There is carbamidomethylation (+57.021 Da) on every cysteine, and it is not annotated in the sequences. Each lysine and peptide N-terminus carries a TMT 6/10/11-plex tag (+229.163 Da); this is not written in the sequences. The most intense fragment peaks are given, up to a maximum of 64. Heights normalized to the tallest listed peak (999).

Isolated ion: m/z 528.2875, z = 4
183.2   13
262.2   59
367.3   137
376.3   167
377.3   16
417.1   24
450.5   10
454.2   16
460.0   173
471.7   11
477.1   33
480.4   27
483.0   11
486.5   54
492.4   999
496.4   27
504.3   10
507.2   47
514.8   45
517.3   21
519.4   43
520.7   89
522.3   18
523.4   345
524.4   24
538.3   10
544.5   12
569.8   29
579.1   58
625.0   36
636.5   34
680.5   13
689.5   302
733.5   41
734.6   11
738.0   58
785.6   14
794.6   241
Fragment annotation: 492.4 -> b(10)^3, 523.4 -> y(2), 689.5 -> b(9)^2, 794.6 -> b(11)^2, 460.0 -> b(9)^3, 376.3 -> y(1), 367.3 -> y(4)^2, 262.2 -> y(2)^2, 738.0 -> b(10)^2, 733.5 -> y(4), 625.0 -> b(8)^2, 636.5 -> y(3), 480.4 -> b(2), 524.4 -> y(2) iso1, 517.3 -> b(6)^2, 377.3 -> y(1) iso1, 734.6 -> y(4) iso1
Top hit: IHQCQHTNEPLFK, 0.99
Elemental formula: C88[13C]8H150N24[15N]2O25S | Precursor error: +0.6 ppm | Intensity explained: 82% | Bonds covered: 7 of 12 | Observed mass: 2109.121 Da | Order not fixed by the main ion series: I1-H2, Q3-H6, T7-N8

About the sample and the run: The sample was prepared from Homo sapiens. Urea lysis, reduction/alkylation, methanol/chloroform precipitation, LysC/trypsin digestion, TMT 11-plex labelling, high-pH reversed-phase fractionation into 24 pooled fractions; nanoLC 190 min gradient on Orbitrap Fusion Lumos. Experimental condition: run type: fraction series; strain: Jurkat; material: cells; health: T-cell acute lymphoblastic leukemia cell line; time: 4 hours; tmt channels: vehicle (DMSO) x3, ALV1 1 µM, ALV2 1 µM; fraction: 17. The sample was digested using trypsin. Fragmentation by CID; spectra measured on Orbitrap Fusion Lumos. Fragment m/z values are accurate only to about 0.5.